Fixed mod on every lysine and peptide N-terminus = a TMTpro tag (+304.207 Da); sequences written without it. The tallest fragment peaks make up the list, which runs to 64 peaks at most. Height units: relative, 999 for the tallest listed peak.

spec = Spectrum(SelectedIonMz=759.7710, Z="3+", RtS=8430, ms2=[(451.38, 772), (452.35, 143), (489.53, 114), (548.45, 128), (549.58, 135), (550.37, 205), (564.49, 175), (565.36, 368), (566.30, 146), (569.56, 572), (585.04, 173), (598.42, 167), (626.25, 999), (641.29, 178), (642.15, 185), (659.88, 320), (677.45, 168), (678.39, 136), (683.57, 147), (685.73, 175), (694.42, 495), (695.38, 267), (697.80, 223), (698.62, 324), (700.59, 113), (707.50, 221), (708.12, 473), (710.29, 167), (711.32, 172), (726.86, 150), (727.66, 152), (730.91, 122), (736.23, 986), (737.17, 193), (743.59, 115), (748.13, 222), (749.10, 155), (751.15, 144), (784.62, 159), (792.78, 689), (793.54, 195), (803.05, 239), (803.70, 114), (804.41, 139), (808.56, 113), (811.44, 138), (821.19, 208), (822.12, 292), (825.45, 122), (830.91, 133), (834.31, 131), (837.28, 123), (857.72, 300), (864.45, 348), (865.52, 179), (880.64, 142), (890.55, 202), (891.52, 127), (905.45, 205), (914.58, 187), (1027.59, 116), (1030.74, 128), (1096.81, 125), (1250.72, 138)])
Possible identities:
* VSYLLQEIYGIENK (0.90)
Theoretical neutral mass: 2276.2913 Da; Bond coverage: 8 of 13; Neutral mass: 2276.291 Da
Fragment matches:
626.25  b8²⁺ or a3
736.23  b10²⁺
451.38  y1
792.78  b11²⁺
569.56  b7²⁺
694.42  y3
565.36  y2
864.45  y5
698.62  b9-H2O²⁺
695.38  y3 13C
707.50  b9²⁺
865.52  y5 13C
566.30  y2 13C
452.35  y1 13C
880.64  b5
1250.72  b8
1027.59  y6

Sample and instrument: Sample from Homo sapiens. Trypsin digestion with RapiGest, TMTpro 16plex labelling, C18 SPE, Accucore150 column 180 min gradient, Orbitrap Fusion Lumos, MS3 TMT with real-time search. Protease for the digest: trypsin. Setup: Orbitrap Fusion Lumos, CID. Fragment m/z values are accurate only to about 0.5.